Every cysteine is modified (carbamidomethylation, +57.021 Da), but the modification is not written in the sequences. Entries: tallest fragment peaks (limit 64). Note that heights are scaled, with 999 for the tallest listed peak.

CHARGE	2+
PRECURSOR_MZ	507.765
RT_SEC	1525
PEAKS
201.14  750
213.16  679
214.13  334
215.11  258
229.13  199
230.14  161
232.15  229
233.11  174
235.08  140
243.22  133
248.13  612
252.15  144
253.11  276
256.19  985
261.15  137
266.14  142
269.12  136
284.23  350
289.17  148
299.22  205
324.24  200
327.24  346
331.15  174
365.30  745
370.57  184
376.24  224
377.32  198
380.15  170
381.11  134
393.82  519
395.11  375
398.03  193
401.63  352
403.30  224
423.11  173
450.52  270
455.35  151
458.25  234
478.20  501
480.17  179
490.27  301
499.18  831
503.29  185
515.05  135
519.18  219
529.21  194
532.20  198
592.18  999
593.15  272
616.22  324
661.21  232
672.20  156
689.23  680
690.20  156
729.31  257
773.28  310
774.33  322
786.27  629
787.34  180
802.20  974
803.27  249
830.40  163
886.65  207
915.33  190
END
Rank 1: VLLCMNHK
Assignment confidence: 0.99
Mods: only the fixed ones | Molecular formula: C43H75N13O11S2 | Monoisotopic mass: 1013.5150 Da | Backbone bonds with an ion: 6 of 7 | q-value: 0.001 | Protein: Polyketide synthase PksL (pksL, Q05470) | Protein positions: 3228-3235 | Species: Bacillus subtilis | Order not fixed by the main ion series: H7-K8
Peak labels: [(802.20, "y6"), (689.23, "y5"), (213.16, "b2"), (401.63, "y6++"), (284.23, "y2"), (803.27, "y6 M+1"), (458.25, "y7++ or a4"), (529.21, "y4"), (398.03, "y3"), (915.33, "y7"), (380.15, "y3-H2O"), (672.20, "y5-NH3"), (690.20, "y5 M+1"), (266.14, "y2-H2O")]

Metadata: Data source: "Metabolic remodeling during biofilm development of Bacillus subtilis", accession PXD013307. The specimen is from Bacillus subtilis subsp. subtilis NCIB 3610 = ATCC 6051 = DSM 10. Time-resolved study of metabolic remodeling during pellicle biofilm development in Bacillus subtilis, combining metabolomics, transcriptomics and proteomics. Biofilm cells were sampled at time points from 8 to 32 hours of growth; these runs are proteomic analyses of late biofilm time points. Experimental condition: strain: NCIB 3610; material: pellicle biofilm cells; time: 32 h. Digestion of the proteins employed trypsin. Which fragmentation method? HCD. Fragment masses are of low resolution, good to about 0.5 m/z.